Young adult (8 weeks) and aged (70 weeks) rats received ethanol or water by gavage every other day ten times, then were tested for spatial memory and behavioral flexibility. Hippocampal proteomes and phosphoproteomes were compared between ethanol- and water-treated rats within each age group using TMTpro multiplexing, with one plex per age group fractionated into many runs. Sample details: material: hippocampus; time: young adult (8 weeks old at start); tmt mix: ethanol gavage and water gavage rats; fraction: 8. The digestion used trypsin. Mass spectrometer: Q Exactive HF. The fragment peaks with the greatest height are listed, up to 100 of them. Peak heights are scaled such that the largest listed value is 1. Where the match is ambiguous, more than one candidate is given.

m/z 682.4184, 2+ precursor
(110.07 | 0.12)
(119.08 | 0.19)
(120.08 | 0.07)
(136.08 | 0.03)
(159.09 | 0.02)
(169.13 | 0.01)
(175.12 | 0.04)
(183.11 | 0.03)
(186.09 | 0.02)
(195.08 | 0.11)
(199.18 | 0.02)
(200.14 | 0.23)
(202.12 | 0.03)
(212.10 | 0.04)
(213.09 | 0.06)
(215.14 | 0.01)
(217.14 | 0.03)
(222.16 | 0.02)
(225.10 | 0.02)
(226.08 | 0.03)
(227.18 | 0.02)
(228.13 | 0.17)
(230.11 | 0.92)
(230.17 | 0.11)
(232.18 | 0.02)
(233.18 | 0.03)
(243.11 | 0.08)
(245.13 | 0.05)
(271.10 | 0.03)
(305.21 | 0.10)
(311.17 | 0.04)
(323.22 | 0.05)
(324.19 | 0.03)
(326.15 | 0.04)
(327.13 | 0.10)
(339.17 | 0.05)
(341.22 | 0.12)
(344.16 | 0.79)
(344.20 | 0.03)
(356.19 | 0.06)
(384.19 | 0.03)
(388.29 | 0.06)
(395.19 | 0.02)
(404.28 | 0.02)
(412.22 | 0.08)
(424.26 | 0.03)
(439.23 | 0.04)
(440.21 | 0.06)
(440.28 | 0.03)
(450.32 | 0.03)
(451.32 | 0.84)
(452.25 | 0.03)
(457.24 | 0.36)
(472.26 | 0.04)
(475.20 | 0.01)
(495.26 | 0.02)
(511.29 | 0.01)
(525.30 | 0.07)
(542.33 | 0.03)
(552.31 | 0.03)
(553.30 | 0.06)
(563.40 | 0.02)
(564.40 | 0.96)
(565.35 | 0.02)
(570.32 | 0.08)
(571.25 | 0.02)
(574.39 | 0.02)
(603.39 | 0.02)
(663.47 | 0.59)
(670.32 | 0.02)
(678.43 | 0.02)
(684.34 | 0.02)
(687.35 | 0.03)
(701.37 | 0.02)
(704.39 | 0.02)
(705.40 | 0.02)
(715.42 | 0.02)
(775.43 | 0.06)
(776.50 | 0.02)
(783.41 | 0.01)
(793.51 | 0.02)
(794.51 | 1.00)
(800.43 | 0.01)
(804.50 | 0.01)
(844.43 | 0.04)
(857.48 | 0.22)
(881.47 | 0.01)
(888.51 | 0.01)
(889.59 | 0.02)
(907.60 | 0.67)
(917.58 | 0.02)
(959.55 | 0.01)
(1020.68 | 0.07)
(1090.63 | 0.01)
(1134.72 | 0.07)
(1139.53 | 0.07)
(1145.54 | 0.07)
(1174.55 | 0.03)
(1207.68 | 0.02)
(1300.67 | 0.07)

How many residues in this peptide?
Length: 9 residues.

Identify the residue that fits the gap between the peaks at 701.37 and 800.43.
The interval measures 99.06 and matches valine (V), residue mass 99.07.

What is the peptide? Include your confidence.
TQNIIMVLK(+304.21) (99%)

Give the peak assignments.
int II-CO = 199.18, int NI-CO = 200.14, a2 = 202.12, b2-H2O = 212.10, b2-NH3 = 213.09, int IM-CO = 217.14, int II = 227.18, int NI = 228.13, b2 = 230.11, int QN = 243.11, int IM = 245.13, tag ion = 305.21, b3-H2O = 326.15, b3-NH3 = 327.13, int NII = 341.22, b3 = 344.16, int IMV = 344.20, int QNI = 356.19, b4-H2O = 439.23, b4-NH3 = 440.21, y1 = 451.32, b4 = 457.24, int NIIM = 472.26, a5 = 542.33, b5-H2O = 552.31, b5-NH3 = 553.30, y2 = 564.40, b5 = 570.32, y3 = 663.47, b6-NH3 = 684.34, b6 = 701.37, y4-H2O = 776.50, b7-NH3 = 783.41, y4 = 794.51, b7 = 800.43, y5 = 907.60, y6 = 1020.68, y7 = 1134.72

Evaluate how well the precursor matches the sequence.
m/z (calc) = 682.4188; error = -0.5 ppm.

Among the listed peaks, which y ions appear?
y1, y2, y3, y4, y5, y6 and y7.